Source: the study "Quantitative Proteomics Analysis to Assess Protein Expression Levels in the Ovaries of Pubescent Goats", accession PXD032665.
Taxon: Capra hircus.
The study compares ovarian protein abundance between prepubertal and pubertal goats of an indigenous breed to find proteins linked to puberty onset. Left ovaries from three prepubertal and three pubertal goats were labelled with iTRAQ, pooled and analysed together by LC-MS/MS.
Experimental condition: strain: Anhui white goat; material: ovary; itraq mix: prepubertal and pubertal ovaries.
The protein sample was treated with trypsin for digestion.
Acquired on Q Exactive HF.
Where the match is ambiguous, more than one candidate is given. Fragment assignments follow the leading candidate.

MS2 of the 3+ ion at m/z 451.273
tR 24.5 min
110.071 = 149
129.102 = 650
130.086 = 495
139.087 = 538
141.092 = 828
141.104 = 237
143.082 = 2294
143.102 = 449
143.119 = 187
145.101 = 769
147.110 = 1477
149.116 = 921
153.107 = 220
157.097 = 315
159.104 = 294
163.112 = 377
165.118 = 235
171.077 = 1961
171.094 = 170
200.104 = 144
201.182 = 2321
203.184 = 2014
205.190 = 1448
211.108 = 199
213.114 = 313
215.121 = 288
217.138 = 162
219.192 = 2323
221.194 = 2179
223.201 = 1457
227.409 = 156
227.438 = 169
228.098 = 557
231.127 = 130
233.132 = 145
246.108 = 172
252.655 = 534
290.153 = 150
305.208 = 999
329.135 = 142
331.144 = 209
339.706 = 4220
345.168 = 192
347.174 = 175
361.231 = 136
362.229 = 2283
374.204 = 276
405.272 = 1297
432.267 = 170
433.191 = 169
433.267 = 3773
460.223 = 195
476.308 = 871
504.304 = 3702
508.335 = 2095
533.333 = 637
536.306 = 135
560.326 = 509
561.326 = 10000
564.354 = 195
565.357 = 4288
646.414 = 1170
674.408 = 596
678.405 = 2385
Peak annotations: 508.335 y2 +GK(itraq8), 565.357 y3 +G, 678.405 y4 +P(ox), 339.706 y4^2+, 362.229 b1 +(itraq8)-G, 433.267 b2 +A, 504.304 b3 +A, 561.326 b4 +G, 674.408 b5 +I, 405.272 a2, 476.308 a3, 533.333 a4, 646.414 a5, 143.082 int AA, 171.077 int P(ox)G, 228.098 int P(ox)GG, 305.208 intact tag
Leading candidate: (itraq8)-GAAGIP(ox)GGK(itraq8) (confidence 90%)
Modifications: an iTRAQ 8-plex tag on the N-terminus, oxidation on P6 and an iTRAQ 8-plex tag on K9
Elemental formula: C45[13C]14H102N16[15N]2O17
Calculated monoisotopic mass: 1350.8081 Da
Share of listed intensity explained: 63%
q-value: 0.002
Measured neutral mass: 1350.797 Da
Order taken from the database: G8-K9